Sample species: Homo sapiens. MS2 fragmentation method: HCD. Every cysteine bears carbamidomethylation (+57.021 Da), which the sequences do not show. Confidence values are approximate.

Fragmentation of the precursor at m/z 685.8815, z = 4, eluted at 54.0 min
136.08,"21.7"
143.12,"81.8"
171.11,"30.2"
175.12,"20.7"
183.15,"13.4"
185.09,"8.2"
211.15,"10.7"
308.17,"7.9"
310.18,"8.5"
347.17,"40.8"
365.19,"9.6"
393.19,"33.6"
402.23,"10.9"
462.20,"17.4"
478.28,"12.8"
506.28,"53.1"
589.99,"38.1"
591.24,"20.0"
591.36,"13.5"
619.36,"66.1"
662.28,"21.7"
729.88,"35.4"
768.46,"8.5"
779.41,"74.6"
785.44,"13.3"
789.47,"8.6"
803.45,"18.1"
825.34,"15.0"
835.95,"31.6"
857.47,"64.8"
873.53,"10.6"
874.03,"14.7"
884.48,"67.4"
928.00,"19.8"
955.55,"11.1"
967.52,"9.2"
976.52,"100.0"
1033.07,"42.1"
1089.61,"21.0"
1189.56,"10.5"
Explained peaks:
| m/z | ion |
|---|---|
| 136.08 | imm Y |
| 143.12 | a2 |
| 171.11 | b2 |
| 175.12 | y1 |
| 183.15 | int. LP-28 |
| 185.09 | int. PS |
| 211.15 | int. LP |
| 308.17 | int. GHI |
| 347.17 | y3 |
| 462.20 | y4 |
| 506.28 | int. PTGHI |
| 589.99 | y16^3+ |
| 591.24 | y5 |
| 619.36 | int. PTGHIL |
| 662.28 | y6 |
| 729.88 | y13^2+ |
| 779.41 | y14^2+ |
| 789.47 | b8 |
| 835.95 | y15^2+ |
| 857.47 | y24^3+ |
| 884.48 | y16^2+ |
| 928.00 | y17^2+ |
| 967.52 | y18-18^2+ |
| 976.52 | y18^2+ |
| 1033.07 | y19^2+ |
| 1089.61 | y20^2+ |
| 1189.56 | y11 |
Likeliest peptide: AVPTGHILPSPLVLRPGPIYAEDGDR [secure, 99%]
Modified residues: none; Molecular formula: C124H198N34O36; Explained intensity: 84%; Bonds covered: 15 of 25; Measured neutral mass: 2739.497 Da